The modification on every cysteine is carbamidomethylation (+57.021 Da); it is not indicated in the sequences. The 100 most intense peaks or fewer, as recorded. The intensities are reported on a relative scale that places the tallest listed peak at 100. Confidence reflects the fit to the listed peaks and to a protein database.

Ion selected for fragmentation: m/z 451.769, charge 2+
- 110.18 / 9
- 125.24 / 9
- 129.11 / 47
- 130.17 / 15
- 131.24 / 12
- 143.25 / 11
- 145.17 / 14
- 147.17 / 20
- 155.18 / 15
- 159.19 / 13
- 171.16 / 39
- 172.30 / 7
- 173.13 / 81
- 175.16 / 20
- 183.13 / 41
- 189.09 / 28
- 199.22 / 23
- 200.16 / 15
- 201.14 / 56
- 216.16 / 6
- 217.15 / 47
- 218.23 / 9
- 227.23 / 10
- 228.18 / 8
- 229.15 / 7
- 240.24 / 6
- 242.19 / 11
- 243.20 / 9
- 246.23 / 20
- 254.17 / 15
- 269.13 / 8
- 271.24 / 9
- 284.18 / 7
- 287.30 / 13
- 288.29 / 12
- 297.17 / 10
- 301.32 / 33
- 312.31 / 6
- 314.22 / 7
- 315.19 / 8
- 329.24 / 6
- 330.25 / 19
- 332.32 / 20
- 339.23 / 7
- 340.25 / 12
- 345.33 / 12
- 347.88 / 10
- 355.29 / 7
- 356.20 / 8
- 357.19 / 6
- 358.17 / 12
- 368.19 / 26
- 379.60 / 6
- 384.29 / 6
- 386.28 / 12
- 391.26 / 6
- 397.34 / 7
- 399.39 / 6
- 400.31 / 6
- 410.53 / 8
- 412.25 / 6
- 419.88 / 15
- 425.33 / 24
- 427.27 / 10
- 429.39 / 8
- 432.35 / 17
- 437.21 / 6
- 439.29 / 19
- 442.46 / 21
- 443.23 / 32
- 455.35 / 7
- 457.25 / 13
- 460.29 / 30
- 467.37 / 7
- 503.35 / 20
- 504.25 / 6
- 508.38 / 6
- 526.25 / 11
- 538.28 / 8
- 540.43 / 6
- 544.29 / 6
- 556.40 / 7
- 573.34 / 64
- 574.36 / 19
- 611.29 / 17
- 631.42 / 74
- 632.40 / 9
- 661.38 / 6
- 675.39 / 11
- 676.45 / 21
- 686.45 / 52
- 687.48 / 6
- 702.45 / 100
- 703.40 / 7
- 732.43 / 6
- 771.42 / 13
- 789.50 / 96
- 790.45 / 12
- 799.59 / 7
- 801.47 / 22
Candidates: {"LSAGAASVVK": "99%"}
PTMs: none
Chemical formula: C39H71N11O13
Intensity explained: 38%
Residues the ladder does not order: none
Peak assignments:
129.11	y1-H2O
147.17	y1
173.13	a2
183.13	b2-H2O
201.14	b2
246.23	y2
254.17	b3-H2O
329.24	b4
345.33	y3
400.31	b5
432.35	y4
503.35	y5
504.25	y5+i
556.40	y6-H2O
574.36	y6
631.42	y7
632.40	y7+i
702.45	y8
703.40	y8+i
789.50	y9
790.45	y9+i

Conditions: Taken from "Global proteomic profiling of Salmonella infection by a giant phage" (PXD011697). This sample is of Salmonella phage SPN3US origin. Recorded for this sample: material: cells; medium: M9CA medium with glucose. Digestion protease: trypsin. The mass spectrometer was Orbitrap Fusion Lumos. MS2 resolution: low (0.5 m/z tolerance).